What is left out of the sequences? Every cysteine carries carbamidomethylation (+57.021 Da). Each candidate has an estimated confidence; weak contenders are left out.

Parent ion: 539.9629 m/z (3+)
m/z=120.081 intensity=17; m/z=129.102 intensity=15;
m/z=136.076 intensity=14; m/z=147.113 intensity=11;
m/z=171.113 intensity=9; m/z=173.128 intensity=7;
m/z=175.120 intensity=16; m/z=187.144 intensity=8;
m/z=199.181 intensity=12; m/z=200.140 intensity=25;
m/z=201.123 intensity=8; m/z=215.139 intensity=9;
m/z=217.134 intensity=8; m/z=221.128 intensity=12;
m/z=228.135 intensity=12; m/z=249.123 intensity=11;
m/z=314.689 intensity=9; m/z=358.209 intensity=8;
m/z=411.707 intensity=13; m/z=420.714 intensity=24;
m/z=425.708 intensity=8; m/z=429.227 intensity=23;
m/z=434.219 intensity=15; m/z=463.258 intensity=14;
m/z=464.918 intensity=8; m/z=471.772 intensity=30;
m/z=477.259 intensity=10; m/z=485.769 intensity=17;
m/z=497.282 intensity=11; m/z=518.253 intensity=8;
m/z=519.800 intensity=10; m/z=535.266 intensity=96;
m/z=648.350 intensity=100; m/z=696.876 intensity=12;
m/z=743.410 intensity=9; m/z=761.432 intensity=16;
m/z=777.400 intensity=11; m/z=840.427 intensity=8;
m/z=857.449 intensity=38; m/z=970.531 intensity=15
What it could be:
  KREELSNILTQMR - near certain
Molecular formula: C67H120N22O22S; Precursor mass error: +0.0 ppm; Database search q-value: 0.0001
Annotation:
y(1)	175.12
y(3)	434.22
y(4)	535.27
y(5)	648.35
y(6)	761.43
b(6)	743.41
b(7)	857.45
b(7)²⁺	429.23
b(8)	970.53
b(8)²⁺	485.77
b(7)-NH3	840.43
b(7)-NH3²⁺	420.71
b(8)-NH3²⁺	477.26
LS-CO internal	173.13
LT-CO internal	187.14
NI-CO internal	200.14
LS internal	201.12
LT internal	215.14
NI internal	228.14

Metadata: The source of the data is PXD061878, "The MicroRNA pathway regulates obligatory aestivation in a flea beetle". This one is from Psylliodes chrysocephalus. Sample conditions: material: whole body, adult females (pool of 4). The proteins had been digested by trypsin. Acquired on Q Exactive with HCD.